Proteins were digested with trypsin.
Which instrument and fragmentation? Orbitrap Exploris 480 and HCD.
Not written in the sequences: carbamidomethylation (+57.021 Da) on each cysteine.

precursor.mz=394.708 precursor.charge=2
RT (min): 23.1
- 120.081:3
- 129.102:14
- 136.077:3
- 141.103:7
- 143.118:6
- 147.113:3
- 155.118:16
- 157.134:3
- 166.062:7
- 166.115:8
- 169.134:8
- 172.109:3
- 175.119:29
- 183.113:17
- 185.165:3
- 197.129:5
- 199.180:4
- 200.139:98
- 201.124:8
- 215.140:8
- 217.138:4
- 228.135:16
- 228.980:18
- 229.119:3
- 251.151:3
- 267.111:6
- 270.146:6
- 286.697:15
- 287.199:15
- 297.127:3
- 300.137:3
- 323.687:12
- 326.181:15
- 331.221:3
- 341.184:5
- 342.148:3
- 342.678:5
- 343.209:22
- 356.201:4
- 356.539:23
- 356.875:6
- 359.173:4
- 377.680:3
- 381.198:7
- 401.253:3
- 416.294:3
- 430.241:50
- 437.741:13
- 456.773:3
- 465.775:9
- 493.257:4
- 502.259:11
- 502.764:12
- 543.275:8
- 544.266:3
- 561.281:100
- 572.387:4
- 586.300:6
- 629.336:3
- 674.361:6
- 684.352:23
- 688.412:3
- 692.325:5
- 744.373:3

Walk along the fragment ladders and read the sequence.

Precursor record: m/z 394.708 | charge 2+ | neutral mass 787.401 Da.

y series, read from the C-terminus, starting from water plus a proton (19.018):
y1 175.119: +156.101 = R
y3 343.209: +168.090 = possibly A + P (order not shown)
y4 430.241: +87.032 = S
y5 561.281: +131.040 = M
y6 674.361: +113.080 = L/I
Step from the final y ion to the whole peptide (MH+): 114.05 = N

From the N-terminus, the b series, with one proton (1.007) as its origin:
b2 228.135: +227.128 = possibly A + R, or L/I + N, or Q + V (order not shown)
b3 359.173: +131.038 = M

Result: NLMS<168.090>R, incomplete where a mass is shown. Any L could be I.

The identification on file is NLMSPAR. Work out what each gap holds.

Gap 168.090 -> PA (168.090)
Calculated mass 787.401 Da; observed 787.401 Da.

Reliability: 0.99
Peak assignments: 561.28 = y5, 200.14 = a2, 430.24 = y4, 175.12 = y1, 343.21 = y3, 228.14 = b2, 326.18 = y3-17, 543.28 = y5-18, 674.36 = y6, 359.17 = b3, 342.15 = b3-17